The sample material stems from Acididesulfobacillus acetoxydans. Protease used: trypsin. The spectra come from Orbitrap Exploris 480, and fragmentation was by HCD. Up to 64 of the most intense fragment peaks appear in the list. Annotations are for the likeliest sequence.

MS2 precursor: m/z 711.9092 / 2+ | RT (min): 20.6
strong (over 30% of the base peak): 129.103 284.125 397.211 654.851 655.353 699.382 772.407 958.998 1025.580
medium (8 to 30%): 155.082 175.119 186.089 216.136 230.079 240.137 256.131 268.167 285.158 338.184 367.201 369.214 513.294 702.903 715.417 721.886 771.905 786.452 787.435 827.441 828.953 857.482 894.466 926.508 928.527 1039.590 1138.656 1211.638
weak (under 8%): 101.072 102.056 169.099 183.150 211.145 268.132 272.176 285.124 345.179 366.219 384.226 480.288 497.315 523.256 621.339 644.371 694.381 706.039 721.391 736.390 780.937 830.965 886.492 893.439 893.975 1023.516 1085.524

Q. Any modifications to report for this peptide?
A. No, none.

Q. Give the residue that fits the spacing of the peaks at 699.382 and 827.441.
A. Subtraction gives 128.059, which matches the residue mass of glutamine (Q) (128.059).

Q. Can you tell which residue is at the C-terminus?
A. Arginine (R).

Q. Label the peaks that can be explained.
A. a1+ at 101.072, Imm-E at 102.056, y1+ at 175.119, b2+ at 186.089, b3-NH3+ at 268.132, b3+ at 285.158, b4-H2O+ at 366.219, b4-NH3+ at 367.201, b4+ at 384.226, b5-NH3+ at 480.288, b5+ at 497.315, y6+ at 699.382, precursor-H2O++ at 702.903, y7+ at 827.441, y8+ at 926.508, y9+ at 1039.590, y10+ at 1138.656

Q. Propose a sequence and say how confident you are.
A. QGVVLVQPEQAVR
How sure: confident
Competing matches: none close

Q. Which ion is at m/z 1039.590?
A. m/z: 1039.590 | Ion: y9+ | Description: the last 9 residues (LVQPEQAVR), charge 1+

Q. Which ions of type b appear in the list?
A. b2, b3, b4 and b5.